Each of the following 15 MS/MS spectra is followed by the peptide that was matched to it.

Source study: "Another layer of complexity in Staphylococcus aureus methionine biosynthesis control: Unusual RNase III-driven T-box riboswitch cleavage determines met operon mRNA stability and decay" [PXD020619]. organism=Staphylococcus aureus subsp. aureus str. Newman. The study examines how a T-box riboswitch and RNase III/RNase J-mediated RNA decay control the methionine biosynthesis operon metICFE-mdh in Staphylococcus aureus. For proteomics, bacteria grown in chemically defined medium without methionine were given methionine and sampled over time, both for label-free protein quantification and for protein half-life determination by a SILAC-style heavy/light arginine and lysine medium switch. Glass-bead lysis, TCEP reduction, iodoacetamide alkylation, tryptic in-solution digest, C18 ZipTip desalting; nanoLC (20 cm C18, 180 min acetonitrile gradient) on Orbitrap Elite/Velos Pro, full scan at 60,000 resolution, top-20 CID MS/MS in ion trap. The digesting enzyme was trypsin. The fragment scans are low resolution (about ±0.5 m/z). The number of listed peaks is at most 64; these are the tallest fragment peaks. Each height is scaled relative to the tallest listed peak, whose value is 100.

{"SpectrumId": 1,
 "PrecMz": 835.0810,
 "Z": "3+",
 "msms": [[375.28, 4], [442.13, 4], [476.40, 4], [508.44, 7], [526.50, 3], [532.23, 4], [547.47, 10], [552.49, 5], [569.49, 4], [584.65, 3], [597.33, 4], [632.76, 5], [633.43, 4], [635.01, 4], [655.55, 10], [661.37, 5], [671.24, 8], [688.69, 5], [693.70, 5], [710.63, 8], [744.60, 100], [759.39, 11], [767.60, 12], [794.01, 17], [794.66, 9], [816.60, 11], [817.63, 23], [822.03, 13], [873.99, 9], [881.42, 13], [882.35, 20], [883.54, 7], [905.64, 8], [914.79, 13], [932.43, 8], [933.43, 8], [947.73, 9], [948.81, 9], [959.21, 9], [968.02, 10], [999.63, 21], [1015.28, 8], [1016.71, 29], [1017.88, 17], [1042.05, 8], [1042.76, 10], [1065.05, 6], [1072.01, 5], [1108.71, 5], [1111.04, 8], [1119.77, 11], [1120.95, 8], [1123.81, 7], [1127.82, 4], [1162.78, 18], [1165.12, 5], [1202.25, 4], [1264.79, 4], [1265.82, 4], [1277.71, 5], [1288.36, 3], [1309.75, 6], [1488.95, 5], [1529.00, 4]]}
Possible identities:
1) GNAQVVNAYVPLSEM[+15.9949]FGYATSLR: 0.99
Residues whose order the peaks leave open: G1-V6, N7-Y9, P11-L12, S13-M15
Peak identities: 375.28 (y3), 476.40 (y4), 547.47 (y5), 710.63 (y6), 767.60 (y7), 914.79 (y8), 1277.71 (y11), 744.60 (y13²⁺), 794.01 (y14²⁺), 968.02 (y17²⁺), 569.49 (b6), 1016.71 (b10), 1108.71 (b21²⁺), 1165.12 (b22²⁺), 959.21 (y17-H2O²⁺), 552.49 (b6-NH3), 999.63 (b10-NH3), 655.55 (a7)

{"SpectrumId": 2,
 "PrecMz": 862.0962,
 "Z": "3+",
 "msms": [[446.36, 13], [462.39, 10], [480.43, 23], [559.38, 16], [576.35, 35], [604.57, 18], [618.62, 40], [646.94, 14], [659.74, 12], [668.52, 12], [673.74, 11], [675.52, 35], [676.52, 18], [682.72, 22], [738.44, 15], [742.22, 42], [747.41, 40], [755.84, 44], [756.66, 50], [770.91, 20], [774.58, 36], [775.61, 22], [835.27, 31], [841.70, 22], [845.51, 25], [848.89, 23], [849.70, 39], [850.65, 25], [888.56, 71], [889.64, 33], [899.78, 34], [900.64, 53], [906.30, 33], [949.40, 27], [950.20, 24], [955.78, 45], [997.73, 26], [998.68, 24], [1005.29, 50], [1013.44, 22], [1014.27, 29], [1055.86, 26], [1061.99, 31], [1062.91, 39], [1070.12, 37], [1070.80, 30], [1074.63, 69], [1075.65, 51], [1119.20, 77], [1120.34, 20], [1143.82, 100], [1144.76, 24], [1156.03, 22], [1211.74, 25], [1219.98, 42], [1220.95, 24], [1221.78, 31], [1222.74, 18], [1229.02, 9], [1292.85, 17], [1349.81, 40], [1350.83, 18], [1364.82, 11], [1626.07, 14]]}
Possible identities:
1) YQNKRPDYINAFWNVVNWEK: 0.99
Taxon: Staphylococcus aureus; Residues whose order the peaks leave open: Y1-P6, D7-A11, W18-E19
Peak identities: 462.39 (y3), 576.35 (y4), 675.52 (y5), 774.58 (y6), 888.56 (y7), 1074.63 (y8), 1221.78 (y9), 899.78 (y14²⁺), 682.72 (b11²⁺), 755.84 (b12²⁺), 848.89 (b13²⁺), 906.30 (b14²⁺), 604.57 (b14³⁺), 955.78 (b15²⁺), 1005.29 (b16²⁺), 1061.99 (b17²⁺), 1219.98 (b19²⁺), 559.38 (y4-NH3), 646.94 (y10²⁺ or b10²⁺), 1292.85 (y10 or b10), 676.52 (y5 13C), 775.61 (y6 13C), 889.64 (y7 13C), 1075.65 (y8 13C), 1222.74 (y9 13C)

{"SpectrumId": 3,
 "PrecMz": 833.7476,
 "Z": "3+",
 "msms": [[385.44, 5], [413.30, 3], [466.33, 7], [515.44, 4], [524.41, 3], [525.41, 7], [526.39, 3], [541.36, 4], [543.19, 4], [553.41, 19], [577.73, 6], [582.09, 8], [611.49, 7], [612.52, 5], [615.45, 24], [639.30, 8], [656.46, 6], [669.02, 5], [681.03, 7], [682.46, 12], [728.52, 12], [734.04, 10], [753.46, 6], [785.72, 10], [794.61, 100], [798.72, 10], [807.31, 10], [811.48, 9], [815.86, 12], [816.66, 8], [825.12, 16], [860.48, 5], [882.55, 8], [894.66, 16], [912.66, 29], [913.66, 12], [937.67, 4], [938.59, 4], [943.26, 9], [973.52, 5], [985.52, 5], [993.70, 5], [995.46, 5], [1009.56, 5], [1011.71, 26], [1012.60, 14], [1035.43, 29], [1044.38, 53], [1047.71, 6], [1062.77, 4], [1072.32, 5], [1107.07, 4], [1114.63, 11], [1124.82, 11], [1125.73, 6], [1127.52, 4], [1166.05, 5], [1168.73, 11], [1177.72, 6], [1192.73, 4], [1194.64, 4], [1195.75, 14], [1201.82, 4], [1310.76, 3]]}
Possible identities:
1) ITVVPSDSIPADQEGM[+15.9949]DIGPNTVK: 0.90
Taxon: Staphylococcus aureus; Residues whose order the peaks leave open: I1-V4, S6-I9, A11-D12, Q13-E14, G15-D17, G19-K24
Peak identities: 615.45 (y6), 728.52 (y7), 1047.71 (y10), 524.41 (y10²⁺), 794.61 (y15²⁺), 995.46 (y19²⁺), 1044.38 (y20²⁺), 413.30 (b4), 912.66 (b9), 1009.56 (b10), 1195.75 (b12), 973.52 (y9-NH3), 1062.77 (b11-H2O), 894.66 (y17²⁺ or b9-H2O), 943.26 (b18²⁺ or y18-H2O²⁺), 913.66 (b9 13C)

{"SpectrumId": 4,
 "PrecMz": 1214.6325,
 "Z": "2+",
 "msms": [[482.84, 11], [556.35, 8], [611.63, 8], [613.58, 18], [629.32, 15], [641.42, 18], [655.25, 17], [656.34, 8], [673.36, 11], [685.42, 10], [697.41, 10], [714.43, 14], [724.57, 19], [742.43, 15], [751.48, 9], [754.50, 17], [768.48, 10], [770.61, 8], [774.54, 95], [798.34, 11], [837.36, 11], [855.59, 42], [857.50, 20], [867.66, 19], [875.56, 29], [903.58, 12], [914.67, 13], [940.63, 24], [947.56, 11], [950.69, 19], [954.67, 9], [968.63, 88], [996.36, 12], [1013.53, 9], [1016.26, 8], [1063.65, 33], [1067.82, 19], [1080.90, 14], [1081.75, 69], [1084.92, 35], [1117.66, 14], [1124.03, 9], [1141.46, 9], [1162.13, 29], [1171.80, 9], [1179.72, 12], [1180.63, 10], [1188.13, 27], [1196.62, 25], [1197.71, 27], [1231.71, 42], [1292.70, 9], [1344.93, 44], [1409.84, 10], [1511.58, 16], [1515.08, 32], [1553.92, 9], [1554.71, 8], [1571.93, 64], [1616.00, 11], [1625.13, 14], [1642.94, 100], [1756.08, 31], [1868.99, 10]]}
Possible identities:
1) ETNTQVIAGGLINTIDEVNEAVK: 0.90
Taxon: Staphylococcus aureus; Residues whose order the peaks leave open: E1-V6, G10-L11, T14-I15, D16-V18, N19-K23
Peak identities: 903.58 (y8), 1117.66 (y10), 1231.71 (y11), 1344.93 (y12), 1515.08 (y14), 1571.93 (y15), 1642.94 (y16), 1756.08 (y17), 673.36 (b6), 857.50 (b8), 914.67 (b9), 1197.71 (b12), 1868.99 (b18), 641.42 (y6-H2O), 1553.92 (y15-H2O), 556.35 (b5-H2O), 768.48 (b7-H2O), 954.67 (b10-NH3), 1179.72 (b12-H2O), 1180.63 (b12-H2O 13C)

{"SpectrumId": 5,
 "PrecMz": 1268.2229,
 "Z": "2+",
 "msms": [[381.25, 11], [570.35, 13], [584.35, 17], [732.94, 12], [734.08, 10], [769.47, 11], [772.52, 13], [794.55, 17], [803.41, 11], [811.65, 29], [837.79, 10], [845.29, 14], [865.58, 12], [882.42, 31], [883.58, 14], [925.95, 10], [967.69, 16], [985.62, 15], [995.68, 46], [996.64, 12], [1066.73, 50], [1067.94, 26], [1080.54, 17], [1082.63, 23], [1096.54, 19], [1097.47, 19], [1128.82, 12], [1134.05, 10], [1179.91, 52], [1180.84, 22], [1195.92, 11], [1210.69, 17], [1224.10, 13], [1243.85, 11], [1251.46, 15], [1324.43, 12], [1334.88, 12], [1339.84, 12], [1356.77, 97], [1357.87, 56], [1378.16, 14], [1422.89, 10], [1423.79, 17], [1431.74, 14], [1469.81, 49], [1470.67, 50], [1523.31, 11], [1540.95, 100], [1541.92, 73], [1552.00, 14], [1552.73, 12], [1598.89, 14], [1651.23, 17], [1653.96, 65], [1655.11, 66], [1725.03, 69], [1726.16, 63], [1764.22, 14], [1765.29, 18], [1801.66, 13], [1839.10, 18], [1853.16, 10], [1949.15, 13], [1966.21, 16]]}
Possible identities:
1) KVVQDQIALAINEEVLALEAAGIK: 0.90
Taxon: Staphylococcus aureus; Residues whose order the peaks leave open: K1-D5, Q6-I7, N12-E13, A17-K24
Peak identities: 772.52 (y8), 1356.77 (y13), 1469.81 (y14), 1540.95 (y15), 1653.96 (y16), 1725.03 (y17), 1966.21 (y19), 570.35 (b5), 811.65 (b7), 882.42 (b8), 995.68 (b9), 1066.73 (b10), 1179.91 (b11), 1422.89 (b13), 1552.00 (b14), 1651.23 (b15), 1764.22 (b16), 1339.84 (y13-NH3), 1949.15 (y19-NH3), 794.55 (b7-NH3), 865.58 (b8-NH3), 967.69 (a9 or y10-NH3), 883.58 (b8 13C), 996.64 (b9 13C), 1180.84 (b11 13C), 1357.87 (y13 13C), 1541.92 (y15 13C), 1655.11 (y16 13C), 1726.16 (y17 13C), 1765.29 (b16 13C)

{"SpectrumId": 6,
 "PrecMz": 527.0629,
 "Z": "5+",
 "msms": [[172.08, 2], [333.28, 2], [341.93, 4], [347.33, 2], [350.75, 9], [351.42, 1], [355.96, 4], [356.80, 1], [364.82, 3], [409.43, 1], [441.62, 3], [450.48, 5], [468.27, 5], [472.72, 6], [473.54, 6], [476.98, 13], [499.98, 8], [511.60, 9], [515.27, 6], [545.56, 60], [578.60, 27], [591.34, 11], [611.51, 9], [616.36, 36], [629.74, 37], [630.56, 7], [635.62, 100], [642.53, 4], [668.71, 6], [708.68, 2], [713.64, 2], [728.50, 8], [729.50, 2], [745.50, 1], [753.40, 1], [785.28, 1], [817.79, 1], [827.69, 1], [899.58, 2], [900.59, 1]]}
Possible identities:
1) GNVKETVGNVTDNKNLENEGKEDK: 0.90
Taxon: Staphylococcus aureus; Residues whose order the peaks leave open: G1-V7, D12-K24
Peak identities: 511.60 (y13³⁺), 545.56 (y14³⁺), 578.60 (y15³⁺), 616.36 (y16³⁺), 635.62 (y17³⁺), 728.50 (b7), 364.82 (b7²⁺), 450.48 (b9²⁺), 499.98 (b10²⁺), 611.51 (b6-H2O), 729.50 (b7 13C)

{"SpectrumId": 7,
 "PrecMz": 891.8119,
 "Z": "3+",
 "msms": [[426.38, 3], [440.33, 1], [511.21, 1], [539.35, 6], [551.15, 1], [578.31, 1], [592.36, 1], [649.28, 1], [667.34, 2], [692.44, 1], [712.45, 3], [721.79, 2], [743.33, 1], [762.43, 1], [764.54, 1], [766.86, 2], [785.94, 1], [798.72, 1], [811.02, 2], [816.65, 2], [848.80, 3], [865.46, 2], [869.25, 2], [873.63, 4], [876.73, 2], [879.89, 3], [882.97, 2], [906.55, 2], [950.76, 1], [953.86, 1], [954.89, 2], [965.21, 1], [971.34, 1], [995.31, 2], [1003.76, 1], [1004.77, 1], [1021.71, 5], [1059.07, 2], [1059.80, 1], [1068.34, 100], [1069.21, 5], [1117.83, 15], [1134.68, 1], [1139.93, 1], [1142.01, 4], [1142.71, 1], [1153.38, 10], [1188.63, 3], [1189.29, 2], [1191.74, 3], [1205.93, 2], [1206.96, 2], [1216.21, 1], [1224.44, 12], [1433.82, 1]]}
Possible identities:
1) ILAAAVPLLDDFDIELTEAHHNKK: 0.90
Taxon: Staphylococcus aureus; Residues whose order the peaks leave open: P7-K24
Peak identities: 1068.34 (y18²⁺), 712.45 (y18³⁺), 1117.83 (y19²⁺), 1153.38 (y20²⁺), 1224.44 (y22²⁺), 816.65 (y22³⁺), 539.35 (b6)

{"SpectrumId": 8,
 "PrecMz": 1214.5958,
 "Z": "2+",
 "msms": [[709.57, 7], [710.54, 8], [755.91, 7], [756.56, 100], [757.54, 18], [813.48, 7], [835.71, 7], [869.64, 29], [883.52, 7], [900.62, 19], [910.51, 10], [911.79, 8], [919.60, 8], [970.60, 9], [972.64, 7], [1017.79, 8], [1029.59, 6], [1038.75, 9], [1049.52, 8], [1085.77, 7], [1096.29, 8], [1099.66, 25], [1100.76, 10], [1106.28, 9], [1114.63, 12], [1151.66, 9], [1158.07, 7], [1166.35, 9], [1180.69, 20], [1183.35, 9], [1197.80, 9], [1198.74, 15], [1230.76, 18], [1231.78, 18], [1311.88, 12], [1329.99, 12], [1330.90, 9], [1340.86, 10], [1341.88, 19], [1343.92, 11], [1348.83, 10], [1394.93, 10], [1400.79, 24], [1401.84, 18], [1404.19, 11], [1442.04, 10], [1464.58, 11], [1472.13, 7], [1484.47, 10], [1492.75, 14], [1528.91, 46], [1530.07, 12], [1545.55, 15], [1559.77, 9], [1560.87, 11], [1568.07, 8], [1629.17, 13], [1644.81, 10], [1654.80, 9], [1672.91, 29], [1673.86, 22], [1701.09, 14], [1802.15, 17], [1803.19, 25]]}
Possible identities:
1) GGVGADGITGDGAGIMTEIPFAFFK: 0.90
Taxon: Staphylococcus aureus; Residues whose order the peaks leave open: G1-I8, G10-D11, G12-A13, T17-E18, P20-K25
Peak identities: 756.56 (y6), 869.64 (y7), 1099.66 (y9), 1230.76 (y10), 1343.92 (y11), 1400.79 (y12), 1528.91 (y14), 1701.09 (y16), 1802.15 (y17), 900.62 (b11), 1085.77 (b14), 1198.74 (b15), 1559.77 (b18), 1672.91 (b19), 813.48 (y15-H2O²⁺), 710.54 (b9-H2O), 883.52 (b11-NH3), 1180.69 (b15-H2O), 1100.76 (y9 13C), 1401.84 (y12 13C), 1530.07 (y14 13C), 1560.87 (b18 13C), 1673.86 (b19 13C)

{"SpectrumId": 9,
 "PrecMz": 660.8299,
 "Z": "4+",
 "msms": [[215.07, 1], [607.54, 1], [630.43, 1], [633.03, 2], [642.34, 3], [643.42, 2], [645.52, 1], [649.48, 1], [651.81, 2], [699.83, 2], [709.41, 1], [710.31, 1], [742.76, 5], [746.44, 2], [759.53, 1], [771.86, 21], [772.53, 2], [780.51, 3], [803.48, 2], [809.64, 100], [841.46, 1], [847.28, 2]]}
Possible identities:
1) TLLSEAEFRDYYDKYPGQFVAK: 0.90
Residues whose order the peaks leave open: T1-L2, E5-K22
Peak identities: 742.76 (y18³⁺), 771.86 (y19³⁺), 809.64 (y20³⁺)

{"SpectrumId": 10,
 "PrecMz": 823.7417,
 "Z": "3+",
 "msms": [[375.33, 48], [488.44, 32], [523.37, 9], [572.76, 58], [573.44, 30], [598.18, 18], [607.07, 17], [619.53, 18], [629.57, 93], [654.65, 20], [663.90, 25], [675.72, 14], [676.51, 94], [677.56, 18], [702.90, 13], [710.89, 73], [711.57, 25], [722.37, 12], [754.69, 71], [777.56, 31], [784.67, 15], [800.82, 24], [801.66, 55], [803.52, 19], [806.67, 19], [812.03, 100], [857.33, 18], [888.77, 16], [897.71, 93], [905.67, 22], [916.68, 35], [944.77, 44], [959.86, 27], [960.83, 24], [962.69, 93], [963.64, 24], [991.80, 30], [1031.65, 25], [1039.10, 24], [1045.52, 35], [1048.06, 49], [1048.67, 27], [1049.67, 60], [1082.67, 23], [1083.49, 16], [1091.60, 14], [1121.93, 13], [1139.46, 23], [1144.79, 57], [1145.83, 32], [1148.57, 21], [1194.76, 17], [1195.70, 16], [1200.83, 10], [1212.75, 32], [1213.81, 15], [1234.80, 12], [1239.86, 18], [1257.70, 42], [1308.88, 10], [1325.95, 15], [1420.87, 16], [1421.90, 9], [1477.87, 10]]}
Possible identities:
1) C[+57.0215]QSLQAIDEVLYSGQTGMLSLR: 0.99
Taxon: Staphylococcus aureus; Residues whose order the peaks leave open: C1-I7, S20-R22
Peak identities: 375.33 (y3), 488.44 (y4), 619.53 (y5), 676.51 (y6), 777.56 (y7), 905.67 (y8), 962.69 (y9), 1049.67 (y10), 1212.75 (y11), 607.07 (y11²⁺), 1325.95 (y12), 801.66 (b7), 916.68 (b8), 1045.52 (b9), 523.37 (b9²⁺), 1144.79 (b10), 1257.70 (b11), 629.57 (b11²⁺), 1420.87 (b12), 710.89 (b12²⁺), 754.69 (b13²⁺), 897.71 (b16²⁺), 991.80 (b18²⁺), 1031.65 (y10-H2O), 654.65 (y12-H2O²⁺), 888.77 (b16-H2O²⁺), 677.56 (y6 13C), 963.64 (y9 13C), 1145.83 (b10 13C), 1213.81 (y11 13C), 1421.90 (b12 13C)

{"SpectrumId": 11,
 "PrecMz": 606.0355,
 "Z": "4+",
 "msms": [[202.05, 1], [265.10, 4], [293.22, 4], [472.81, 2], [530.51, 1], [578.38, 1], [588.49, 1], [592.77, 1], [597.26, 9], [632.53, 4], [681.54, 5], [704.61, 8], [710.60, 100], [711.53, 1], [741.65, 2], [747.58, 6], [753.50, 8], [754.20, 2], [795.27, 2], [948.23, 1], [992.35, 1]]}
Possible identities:
1) YESFYNSDKLDDILDQGRDK: 0.90
Taxon: Staphylococcus aureus; Residues whose order the peaks leave open: Y1-E2, Y5-K20
Peak identities: 632.53 (y16³⁺), 681.54 (y17³⁺), 710.60 (y18³⁺), 293.22 (b2), 265.10 (a2)

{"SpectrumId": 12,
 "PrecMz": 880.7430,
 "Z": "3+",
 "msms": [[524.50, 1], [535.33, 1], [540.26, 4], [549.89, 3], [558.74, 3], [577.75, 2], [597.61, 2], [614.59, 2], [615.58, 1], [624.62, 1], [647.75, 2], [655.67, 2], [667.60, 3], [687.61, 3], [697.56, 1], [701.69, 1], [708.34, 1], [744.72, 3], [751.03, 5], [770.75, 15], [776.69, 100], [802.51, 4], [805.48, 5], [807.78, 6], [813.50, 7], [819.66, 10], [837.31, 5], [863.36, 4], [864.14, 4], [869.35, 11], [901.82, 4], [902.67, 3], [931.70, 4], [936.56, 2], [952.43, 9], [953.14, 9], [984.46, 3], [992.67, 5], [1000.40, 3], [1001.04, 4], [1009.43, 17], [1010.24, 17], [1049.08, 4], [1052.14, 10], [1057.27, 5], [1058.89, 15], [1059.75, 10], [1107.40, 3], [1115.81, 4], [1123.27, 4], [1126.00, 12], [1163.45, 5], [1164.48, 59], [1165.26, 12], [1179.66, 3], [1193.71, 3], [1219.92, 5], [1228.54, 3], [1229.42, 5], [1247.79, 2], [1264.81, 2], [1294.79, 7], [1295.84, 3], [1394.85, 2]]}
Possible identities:
1) LNYHEEENSMVTDFEDLKELGK: 0.90
Residues whose order the peaks leave open: L1-Y3, N8-S9, M10-V11, D13-F14, L17-K22
Peak identities: 687.61 (y6), 802.51 (y7), 931.70 (y8), 1193.71 (y10), 1294.79 (y11), 863.36 (y15²⁺), 992.67 (y17²⁺), 1057.27 (y18²⁺), 1126.00 (y19²⁺), 558.74 (b9²⁺), 1229.42 (b10-H2O), 1295.84 (y11 13C)

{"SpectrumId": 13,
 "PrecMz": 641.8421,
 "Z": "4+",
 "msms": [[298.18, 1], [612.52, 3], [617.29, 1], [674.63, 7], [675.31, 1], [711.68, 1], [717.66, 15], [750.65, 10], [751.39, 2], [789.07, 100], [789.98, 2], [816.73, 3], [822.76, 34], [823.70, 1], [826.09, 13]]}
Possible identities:
1) VTDVEGEVAKFNSAIEASKVELTK: 0.90
Taxon: Staphylococcus aureus; Residues whose order the peaks leave open: V4-E5, G6-E7, V8-K24
Peak identities: 612.52 (y17³⁺), 674.63 (y19³⁺), 750.65 (y21³⁺), 789.07 (y22³⁺), 822.76 (y23³⁺), 717.66 (y20³⁺ or y6)

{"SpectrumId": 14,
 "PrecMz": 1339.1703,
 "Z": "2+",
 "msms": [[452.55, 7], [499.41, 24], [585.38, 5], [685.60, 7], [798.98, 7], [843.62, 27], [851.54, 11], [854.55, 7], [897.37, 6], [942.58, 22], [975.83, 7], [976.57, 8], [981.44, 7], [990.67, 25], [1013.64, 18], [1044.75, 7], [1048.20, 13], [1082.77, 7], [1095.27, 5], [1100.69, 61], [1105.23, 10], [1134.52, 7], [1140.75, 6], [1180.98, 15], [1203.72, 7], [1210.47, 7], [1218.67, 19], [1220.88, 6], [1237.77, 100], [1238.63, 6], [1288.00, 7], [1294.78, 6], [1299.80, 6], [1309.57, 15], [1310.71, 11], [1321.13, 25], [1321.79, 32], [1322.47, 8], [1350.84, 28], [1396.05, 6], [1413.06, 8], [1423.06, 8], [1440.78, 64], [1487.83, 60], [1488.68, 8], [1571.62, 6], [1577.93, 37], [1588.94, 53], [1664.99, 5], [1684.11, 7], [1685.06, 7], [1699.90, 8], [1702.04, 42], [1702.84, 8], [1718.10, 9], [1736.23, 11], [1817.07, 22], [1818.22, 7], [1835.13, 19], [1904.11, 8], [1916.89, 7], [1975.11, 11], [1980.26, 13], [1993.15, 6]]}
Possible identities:
1) LQNLNDYDLTHLHSAVSAGEPLNR: 0.99
Taxon: Staphylococcus aureus; Residues whose order the peaks leave open: L1-Q2, N3-L4, S17-A18, G19-E20, P21-R24
Peak identities: 499.41 (y4), 685.60 (y6), 942.58 (y9), 1013.64 (y10), 1100.69 (y11), 1237.77 (y12), 1350.84 (y13), 1487.83 (y14), 1588.94 (y15), 1702.04 (y16), 851.54 (y16²⁺), 1817.07 (y17), 1980.26 (y18), 990.67 (y18²⁺), 1048.20 (y19²⁺), 1105.23 (y20²⁺), 1218.67 (y22²⁺), 976.57 (b8), 1440.78 (b12), 1577.93 (b13), 1664.99 (b14), 1835.13 (b16), 1993.15 (b18), 1082.77 (y11-H2O), 1684.11 (y16-H2O), 1904.11 (b17-H2O), 1975.11 (b18-H2O), 1299.80 (a11), 843.62 (y8 or b7-H2O), 1238.63 (y12 13C), 1488.68 (y14 13C), 1818.22 (y17 13C)

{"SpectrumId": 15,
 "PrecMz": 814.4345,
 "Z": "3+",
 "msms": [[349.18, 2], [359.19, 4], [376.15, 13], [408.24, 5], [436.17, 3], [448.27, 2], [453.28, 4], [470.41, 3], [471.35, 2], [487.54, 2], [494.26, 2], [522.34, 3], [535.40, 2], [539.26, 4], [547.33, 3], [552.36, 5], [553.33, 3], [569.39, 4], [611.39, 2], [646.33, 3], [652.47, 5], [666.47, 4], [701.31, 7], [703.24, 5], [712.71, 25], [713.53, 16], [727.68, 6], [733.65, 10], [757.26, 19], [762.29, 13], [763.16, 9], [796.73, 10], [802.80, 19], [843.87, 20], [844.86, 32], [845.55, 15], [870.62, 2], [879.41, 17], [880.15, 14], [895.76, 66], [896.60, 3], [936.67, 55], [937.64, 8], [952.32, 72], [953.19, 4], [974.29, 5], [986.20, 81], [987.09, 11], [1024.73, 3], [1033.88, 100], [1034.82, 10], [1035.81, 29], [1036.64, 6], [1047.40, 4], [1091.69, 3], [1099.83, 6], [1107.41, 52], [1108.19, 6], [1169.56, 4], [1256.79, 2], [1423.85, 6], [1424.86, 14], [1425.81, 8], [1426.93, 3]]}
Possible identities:
1) NNFYITPSGMLTKPQFDLVKK: 0.99
Taxon: Staphylococcus aureus; Residues whose order the peaks leave open: S8-K21
Peak identities: 796.73 (y14²⁺), 844.86 (y15²⁺), 895.76 (y16²⁺), 952.32 (y17²⁺), 1033.88 (y18²⁺), 1107.41 (y19²⁺), 376.15 (b3), 539.26 (b4), 652.47 (b5), 470.41 (y4-NH3), 359.19 (b3-NH3)